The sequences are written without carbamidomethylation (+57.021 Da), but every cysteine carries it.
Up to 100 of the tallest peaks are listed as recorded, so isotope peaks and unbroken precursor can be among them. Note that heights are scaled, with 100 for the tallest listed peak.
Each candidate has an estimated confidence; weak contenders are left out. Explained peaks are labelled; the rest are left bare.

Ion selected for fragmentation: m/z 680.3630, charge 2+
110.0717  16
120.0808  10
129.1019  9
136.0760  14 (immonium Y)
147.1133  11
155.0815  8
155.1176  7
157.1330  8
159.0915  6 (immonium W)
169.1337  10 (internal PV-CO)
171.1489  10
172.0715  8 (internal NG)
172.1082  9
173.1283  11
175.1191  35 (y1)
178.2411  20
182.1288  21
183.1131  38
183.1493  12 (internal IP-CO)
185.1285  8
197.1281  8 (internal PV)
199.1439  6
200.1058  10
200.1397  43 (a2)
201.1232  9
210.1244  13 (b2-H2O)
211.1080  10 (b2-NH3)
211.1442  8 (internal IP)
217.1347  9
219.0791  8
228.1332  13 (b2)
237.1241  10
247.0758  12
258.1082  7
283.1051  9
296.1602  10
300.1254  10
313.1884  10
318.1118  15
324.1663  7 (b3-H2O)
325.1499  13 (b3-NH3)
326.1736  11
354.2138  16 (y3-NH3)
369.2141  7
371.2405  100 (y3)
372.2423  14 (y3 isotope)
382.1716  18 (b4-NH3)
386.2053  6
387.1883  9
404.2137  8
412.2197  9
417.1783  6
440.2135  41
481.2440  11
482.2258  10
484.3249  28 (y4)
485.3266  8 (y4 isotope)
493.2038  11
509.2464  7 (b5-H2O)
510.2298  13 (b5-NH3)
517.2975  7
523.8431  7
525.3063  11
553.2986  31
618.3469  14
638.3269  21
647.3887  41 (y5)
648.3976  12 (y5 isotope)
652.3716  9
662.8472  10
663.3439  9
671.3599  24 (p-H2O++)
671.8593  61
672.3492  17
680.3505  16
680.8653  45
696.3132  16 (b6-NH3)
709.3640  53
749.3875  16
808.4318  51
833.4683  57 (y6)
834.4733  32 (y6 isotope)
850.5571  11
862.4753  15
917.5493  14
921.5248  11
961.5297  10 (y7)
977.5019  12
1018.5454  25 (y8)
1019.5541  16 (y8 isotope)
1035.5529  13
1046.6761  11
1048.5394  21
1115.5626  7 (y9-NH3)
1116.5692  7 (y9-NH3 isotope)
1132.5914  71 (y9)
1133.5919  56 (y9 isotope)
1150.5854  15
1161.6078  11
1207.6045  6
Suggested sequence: QVNGQWYIPVR (confidence 0.99)
Modifications: none; Chemical formula: C63H94N18O16; Calculated mass: 1358.7095 Da; Share of listed intensity explained: 45%; Bond coverage: 8 of 10; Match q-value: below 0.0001; Stretches of unproven order: Q1-V2, P9-V10

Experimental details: Material from Moorella thermoacetica ATCC 39073 was analysed. Recorded for this sample: strain: ATCC 39073. Digestion was done with trypsin. Which instrument and fragmentation? Orbitrap Fusion Lumos and HCD.